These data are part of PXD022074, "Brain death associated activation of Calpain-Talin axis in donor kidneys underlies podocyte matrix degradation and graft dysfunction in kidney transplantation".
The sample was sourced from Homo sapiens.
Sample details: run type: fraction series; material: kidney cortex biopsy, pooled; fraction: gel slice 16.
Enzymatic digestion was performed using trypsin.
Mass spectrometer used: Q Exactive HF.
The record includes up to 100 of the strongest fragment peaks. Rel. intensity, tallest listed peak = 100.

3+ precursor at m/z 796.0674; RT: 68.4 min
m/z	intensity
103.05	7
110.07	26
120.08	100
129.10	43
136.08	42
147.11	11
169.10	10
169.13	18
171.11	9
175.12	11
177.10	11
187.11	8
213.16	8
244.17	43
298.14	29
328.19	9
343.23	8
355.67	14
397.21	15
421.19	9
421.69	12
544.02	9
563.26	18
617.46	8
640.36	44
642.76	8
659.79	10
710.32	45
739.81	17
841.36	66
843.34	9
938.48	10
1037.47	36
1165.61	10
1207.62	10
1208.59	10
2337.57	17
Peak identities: 120.08 imm(F), 841.36 b7, 710.32 b6, 640.36 y6, 129.10 y1-H2O, 244.17 y2, 136.08 imm(Y), 1037.47 b9, 298.14 internal PAE, 110.07 imm(H), 563.26 b5, 397.21 internal PAEV, 355.67 b6++, 147.11 y1, 169.10 internal AP, 171.11 internal LG, 421.19 b7++, 343.23 y3, 213.16 internal VL
Putative IDs:
1. (+26)-LNDGHFMPVLGFGTYAPAEVPK - low
Measured neutral mass: 2385.180 Da